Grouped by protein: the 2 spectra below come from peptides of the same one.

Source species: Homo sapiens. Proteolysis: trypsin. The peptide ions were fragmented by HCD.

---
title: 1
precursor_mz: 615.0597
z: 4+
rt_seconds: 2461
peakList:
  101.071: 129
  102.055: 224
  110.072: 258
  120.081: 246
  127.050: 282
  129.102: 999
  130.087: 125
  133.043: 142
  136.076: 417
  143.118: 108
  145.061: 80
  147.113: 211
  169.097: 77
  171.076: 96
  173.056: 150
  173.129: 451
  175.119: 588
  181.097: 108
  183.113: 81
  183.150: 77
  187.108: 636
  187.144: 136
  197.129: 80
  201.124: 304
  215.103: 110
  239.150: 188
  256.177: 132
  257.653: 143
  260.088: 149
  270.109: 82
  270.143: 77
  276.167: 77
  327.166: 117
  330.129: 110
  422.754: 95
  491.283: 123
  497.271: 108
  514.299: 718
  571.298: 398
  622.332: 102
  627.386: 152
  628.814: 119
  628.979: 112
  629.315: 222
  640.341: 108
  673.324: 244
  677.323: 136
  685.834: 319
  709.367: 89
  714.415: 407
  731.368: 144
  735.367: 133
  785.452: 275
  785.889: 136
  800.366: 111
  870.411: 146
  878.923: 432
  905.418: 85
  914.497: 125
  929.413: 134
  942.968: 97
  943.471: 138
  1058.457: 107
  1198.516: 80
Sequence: GDSLSLKGETVNDC(+57.02)HAEIISRR
Assignment confidence: very high
Peaks accounted for:
imm E: 102.06
imm H: 110.07
imm C(cam): 133.04
a2: 145.06
b2: 173.06
y1: 175.12
b3: 260.09
y7²⁺: 422.75
y8²⁺: 491.28
y9²⁺: 571.30
y10²⁺: 628.81
y16³⁺: 628.98
y16³⁺+i: 629.32
y11-NH3²⁺: 677.32
y11²⁺: 685.83
y12²⁺: 735.37
y13²⁺: 785.89
y15²⁺: 878.92
y16²⁺: 942.97
y16²⁺+i: 943.47

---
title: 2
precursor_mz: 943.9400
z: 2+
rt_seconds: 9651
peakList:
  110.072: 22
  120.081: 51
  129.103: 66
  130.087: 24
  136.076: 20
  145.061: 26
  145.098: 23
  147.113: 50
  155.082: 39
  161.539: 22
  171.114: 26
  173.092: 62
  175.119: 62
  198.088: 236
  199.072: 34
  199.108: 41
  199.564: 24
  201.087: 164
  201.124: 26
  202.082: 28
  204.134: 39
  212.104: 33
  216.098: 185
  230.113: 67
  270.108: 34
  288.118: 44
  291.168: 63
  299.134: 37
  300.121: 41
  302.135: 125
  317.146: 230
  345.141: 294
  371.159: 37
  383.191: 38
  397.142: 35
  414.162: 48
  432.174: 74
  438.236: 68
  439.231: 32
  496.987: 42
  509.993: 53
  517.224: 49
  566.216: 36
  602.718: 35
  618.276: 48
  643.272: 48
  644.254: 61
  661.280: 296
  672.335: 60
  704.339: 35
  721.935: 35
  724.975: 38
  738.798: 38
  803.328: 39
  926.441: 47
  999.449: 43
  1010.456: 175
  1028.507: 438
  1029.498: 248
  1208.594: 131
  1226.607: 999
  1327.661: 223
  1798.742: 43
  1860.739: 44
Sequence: (+43.01)-TAESQTPTPSATSFFSGK
Assignment confidence: very high
Peaks accounted for:
imm F: 120.08
y1-H2O: 129.10
y1-NH3: 130.09
b1: 145.06
int. AT-CO: 145.10
y1: 147.11
int. AT-H2O: 155.08
int. TP-CO: 171.11
int. AT: 173.09
b2-H2O: 198.09
int. TP: 199.11
int. AE: 201.09
y2: 204.13
int. QT-H2O: 212.10
b2: 216.10
int. QT: 230.11
int. AES-H2O: 270.11
int. AES: 288.12
y3: 291.17
a3: 317.15
b3: 345.14
int. PTPS: 383.19
b4-H2O: 414.16
b4: 432.17
y4: 438.24
b6-H2O: 643.27
b6-NH3: 644.25
b6: 661.28
y6: 672.34
y10: 1028.51
y12-H2O: 1208.59
y12: 1226.61
y13: 1327.66

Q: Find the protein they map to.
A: Double-stranded RNA-specific adenosine deaminase (ADAR, P55265).

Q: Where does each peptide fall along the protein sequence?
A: TAESQTPTPSATSFFSGK (596-613), GDSLSLKGETVNDCHAEIISRR (896-917).

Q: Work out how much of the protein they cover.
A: The coverage comes to 40 of 1226 residues, or 3%.